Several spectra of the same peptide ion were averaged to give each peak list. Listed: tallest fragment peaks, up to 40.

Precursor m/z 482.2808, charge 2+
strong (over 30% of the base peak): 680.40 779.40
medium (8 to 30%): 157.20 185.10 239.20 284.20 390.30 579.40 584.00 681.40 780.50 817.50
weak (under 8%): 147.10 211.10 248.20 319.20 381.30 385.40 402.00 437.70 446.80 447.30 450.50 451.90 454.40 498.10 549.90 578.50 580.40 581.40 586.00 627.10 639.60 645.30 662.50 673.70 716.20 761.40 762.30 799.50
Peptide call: ALVTLM(ox)ATK, confident, 99%
Modifications: oxidation on M6 | Calculated mass: 962.5471 Da | Bonds covered: 7 of 8 | Species: Schizosaccharomyces pombe
Matched peaks:
y1	147.10
a2	157.20
b2	185.10
y2	248.20
b3	284.20
y3	319.20
y7^2	390.30
y8^2	446.80
y5	579.40
y5+i	580.40
b6	645.30
y6	680.40
y6+i	681.40
y7-H2O	761.40
y7-H2O+i	762.30
y7	779.40
y7+i	780.50
b8-H2O	799.50
b8	817.50

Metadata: The sample is from Schizosaccharomyces pombe. For these spectra the fragmentation method was CID. Expect fragment mass errors of up to 0.5 m/z.